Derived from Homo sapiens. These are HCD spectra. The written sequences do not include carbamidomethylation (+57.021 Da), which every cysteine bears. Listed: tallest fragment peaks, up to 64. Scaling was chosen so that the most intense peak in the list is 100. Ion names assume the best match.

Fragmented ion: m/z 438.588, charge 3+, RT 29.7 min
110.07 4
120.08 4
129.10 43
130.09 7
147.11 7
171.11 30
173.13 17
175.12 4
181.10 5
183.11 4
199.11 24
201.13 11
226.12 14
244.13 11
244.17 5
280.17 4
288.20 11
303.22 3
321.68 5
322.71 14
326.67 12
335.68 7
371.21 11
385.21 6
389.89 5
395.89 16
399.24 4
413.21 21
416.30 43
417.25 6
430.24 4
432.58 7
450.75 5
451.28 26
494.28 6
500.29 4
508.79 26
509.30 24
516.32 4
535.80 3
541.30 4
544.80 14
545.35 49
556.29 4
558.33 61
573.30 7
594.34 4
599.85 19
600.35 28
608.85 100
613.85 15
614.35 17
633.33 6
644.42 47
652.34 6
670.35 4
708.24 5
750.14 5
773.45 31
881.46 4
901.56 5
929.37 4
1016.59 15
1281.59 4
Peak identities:
* 147.11 = y1
* 303.22 = y2
* 416.30 = y3
* 545.35 = y4
* 644.42 = y5
* 322.71 = y5^2
* 773.45 = y6
* 901.56 = y7
* 451.28 = y7^2
* 1016.59 = y8
* 508.79 = y8^2
* 558.33 = y9^2
* 608.85 = y10^2
* 199.11 = b2
* 413.21 = b4
* 541.30 = b5
* 670.35 = b6
* 335.68 = b6^2
* 385.21 = b7^2
* 129.10 = y1-H2O
* 130.09 = y1-NH3
* 500.29 = y8-NH3^2
* 599.85 = y10-H2O^2
* 600.35 = y10-NH3^2
* 181.10 = b2-H2O
* 280.17 = b3-H2O
* 652.34 = b6-H2O
* 326.67 = b6-H2O^2
* 171.11 = a2
* 432.58 = precursor-H2O^3
* 173.13 = internal-TV-CO
* 183.11 = internal-TV-H2O
* 201.13 = internal-TV
* 244.13 = internal-DK
* 399.24 = internal-EIR
Call: PTVDKEVEIRK
Posterior probability: 99%
Chemical formula: C57H100N16O19 | Share of listed intensity explained: 77% | Bond coverage: 10 of 10 | Stretches of unproven order: none